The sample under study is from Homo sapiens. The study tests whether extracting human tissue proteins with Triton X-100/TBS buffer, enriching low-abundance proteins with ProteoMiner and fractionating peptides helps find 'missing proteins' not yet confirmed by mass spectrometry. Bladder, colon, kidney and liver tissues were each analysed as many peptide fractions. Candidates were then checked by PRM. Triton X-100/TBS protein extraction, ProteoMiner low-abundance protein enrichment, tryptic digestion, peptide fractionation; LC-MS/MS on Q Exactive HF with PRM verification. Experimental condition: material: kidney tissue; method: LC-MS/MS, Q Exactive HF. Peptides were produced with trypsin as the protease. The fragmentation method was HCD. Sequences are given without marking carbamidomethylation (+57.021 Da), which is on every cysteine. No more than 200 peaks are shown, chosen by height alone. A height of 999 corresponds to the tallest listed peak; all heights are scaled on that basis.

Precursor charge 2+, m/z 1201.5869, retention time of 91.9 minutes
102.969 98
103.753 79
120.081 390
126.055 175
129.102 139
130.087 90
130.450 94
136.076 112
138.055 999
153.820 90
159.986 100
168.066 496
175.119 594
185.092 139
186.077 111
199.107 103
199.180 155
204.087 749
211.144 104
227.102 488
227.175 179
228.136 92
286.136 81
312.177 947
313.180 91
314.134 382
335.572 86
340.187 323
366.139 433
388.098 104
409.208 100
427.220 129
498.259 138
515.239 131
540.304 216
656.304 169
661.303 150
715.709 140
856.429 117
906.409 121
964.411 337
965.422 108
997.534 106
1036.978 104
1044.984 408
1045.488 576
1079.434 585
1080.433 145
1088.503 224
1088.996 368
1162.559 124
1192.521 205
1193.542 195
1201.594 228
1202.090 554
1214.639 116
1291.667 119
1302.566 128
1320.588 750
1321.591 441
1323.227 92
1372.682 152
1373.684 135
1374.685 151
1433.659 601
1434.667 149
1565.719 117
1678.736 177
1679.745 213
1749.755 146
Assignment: LISPELANMIQIDSSEFSDHR
Confidence: near certain, 99%
Other possibilities: none in contention
Modified residues: none; Share of listed intensity explained: 57%; Protein: Microtubule-actin cross-linking factor 1, isoforms 1/2/3/4/5 (MACF1, Q9UPN3); Protein positions: 2755-2775; Protein's organism: Homo sapiens; Measured neutral mass: 2401.159 Da; Residues whose order the peaks leave open: P4-E5, L6-A7, N8-M9, S14-E16, F17-D19
Explained peaks: y2+ at 312.177; y11+ at 1320.588; y12+ at 1433.659; y1+ at 175.119; y9+ at 1079.434; y18++ isotope at 1045.488; int PE at 227.102; y11+ isotope at 1321.591; y18++ at 1044.984; immonium F at 120.081; int SPE at 314.134; y19++ isotope at 1088.996; y8+ at 964.411; int PEL at 340.187; y19++ at 1088.503; b5+ at 540.304; y14+ isotope at 1679.745; y10+ at 1192.521; b2+ at 227.175; y14+ at 1678.736; int PELANM at 656.304; a2+ at 199.180; y5+ at 661.303; y12+ isotope at 1434.667; y9+ isotope at 1080.433; int SP at 185.092; int ISPE at 427.220; y11-H2O+ at 1302.566; y8+ isotope at 965.422; int PE-CO at 199.107; y2+ isotope at 313.180